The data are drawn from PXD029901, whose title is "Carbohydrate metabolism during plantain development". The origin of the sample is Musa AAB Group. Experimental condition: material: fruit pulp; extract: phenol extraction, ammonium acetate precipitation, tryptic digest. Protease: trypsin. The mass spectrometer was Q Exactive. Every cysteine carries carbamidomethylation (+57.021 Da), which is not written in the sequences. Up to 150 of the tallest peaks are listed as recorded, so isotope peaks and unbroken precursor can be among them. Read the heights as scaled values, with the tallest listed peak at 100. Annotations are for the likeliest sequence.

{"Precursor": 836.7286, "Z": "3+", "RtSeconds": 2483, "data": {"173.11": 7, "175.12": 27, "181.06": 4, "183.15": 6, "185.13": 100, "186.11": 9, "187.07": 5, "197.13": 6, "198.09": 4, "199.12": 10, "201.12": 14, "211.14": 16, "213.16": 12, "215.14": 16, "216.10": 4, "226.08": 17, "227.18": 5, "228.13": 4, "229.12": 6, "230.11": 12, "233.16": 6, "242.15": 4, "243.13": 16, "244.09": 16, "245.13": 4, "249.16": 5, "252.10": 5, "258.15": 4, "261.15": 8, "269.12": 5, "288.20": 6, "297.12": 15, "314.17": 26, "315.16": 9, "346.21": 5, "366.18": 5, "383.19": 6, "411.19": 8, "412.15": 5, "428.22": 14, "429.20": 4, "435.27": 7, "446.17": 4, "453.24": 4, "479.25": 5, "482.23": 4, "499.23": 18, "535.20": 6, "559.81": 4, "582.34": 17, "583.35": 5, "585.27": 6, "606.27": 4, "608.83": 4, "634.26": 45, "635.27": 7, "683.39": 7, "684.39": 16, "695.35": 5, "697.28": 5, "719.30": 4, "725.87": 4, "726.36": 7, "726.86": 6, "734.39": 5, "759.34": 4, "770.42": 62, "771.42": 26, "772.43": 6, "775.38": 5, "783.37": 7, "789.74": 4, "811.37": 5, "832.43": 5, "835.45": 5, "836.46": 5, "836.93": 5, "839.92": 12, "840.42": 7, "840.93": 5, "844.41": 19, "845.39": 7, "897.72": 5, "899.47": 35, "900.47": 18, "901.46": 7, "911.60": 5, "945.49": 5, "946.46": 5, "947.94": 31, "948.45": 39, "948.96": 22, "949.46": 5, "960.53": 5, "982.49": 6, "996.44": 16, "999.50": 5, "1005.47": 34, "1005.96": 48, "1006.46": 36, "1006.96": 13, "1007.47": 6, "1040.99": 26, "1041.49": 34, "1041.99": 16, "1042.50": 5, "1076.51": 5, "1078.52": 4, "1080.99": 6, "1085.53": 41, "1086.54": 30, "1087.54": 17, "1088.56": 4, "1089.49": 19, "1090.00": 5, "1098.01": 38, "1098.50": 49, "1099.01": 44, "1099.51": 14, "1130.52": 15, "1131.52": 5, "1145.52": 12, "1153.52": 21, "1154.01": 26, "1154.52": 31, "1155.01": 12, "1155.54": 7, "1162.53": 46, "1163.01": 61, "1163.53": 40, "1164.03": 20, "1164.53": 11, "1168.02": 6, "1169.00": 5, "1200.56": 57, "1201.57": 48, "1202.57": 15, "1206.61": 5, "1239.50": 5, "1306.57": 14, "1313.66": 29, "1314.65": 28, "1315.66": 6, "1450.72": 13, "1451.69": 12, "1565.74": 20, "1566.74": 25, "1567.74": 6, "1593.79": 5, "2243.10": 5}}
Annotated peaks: 175.12 (y1), 185.13 (b2), 201.12 (ID-28 internal), 215.14 (LE-28 internal), 216.10 (EN-28 internal), 226.08 (EN-18 internal), 229.12 (ID internal), 243.13 (LE internal), 244.09 (EN internal), 288.20 (y2), 366.18 (IDH internal), 411.19 (b4-17), 428.22 (b4), 435.27 (y3), 482.23 (b5-17), 582.34 (y4), 583.35 (y4+i), 683.39 (y5), 725.87 (y11^2), 770.42 (y6), 771.42 (y6+i), 772.43 (y6+2i), 783.37 (y12^2), 839.92 (y13^2), 840.42 (y13^2+i), 899.47 (y7), 900.47 (y7+i), 947.94 (y15^2), 948.45 (y15^2+i), 948.96 (y15^2+2i), 949.46 (y15^2+3i), 1005.47 (y16^2), 1005.96 (y16^2+i), 1006.46 (y16^2+2i), 1006.96 (y16^2+3i), 1040.99 (y17^2), 1041.49 (y17^2+i), 1041.99 (y17^2+2i), 1085.53 (y8), 1086.54 (y8+i), 1087.54 (y8+2i), 1089.49 (y18-17^2), 1090.00 (y18-17^2+i), 1098.01 (y18^2), 1098.50 (y18^2+i), 1099.01 (y18^2+2i), 1099.51 (y18^2+3i), 1153.52 (y19-18^2), 1162.53 (y19^2), 1200.56 (y9), 1201.57 (y9+i), 1202.57 (y9+2i), 1313.66 (y10), 1450.72 (y11), 1565.74 (y12), 1566.74 (y12+i), 1567.74 (y12+2i)
Candidate: ALENADSEIDHLDWESTFFLR, 99%
Elemental formula: C112H162N28O38; Mass error: +1.4 ppm; Bond coverage: 18 of 20; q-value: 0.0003